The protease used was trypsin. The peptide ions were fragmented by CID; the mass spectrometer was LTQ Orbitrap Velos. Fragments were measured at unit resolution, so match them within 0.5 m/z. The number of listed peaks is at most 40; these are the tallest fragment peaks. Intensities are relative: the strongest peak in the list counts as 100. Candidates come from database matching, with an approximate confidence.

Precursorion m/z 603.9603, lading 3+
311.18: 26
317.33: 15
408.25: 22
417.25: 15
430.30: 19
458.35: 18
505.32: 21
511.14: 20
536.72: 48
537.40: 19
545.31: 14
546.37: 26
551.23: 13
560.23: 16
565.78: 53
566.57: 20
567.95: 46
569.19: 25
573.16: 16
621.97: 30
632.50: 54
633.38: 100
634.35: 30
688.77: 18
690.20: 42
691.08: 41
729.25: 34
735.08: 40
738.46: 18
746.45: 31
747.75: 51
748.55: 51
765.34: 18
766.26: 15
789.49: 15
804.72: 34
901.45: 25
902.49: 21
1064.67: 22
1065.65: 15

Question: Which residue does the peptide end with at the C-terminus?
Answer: K, that is, lysine.

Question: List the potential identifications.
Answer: DSLDHGIYYLSENRK [0.90]

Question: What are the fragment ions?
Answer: y5++ (317.33); y3+ (417.25); y8++ or y13+++ (536.72); y4+ (546.37); y14+++ (565.78); y10++ (621.97); y5+ (633.38); y5+ iso1 (634.35); y11++ (690.20); b7+ (738.46); y6+ (746.45); y12++ (747.75); y13++ (804.72); b8+ (901.45)

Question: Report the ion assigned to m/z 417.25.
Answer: Identity of m/z 417.25: y3+ - the last 3 residues (NRK), charge 1+.

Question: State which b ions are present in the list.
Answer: b7 and b8.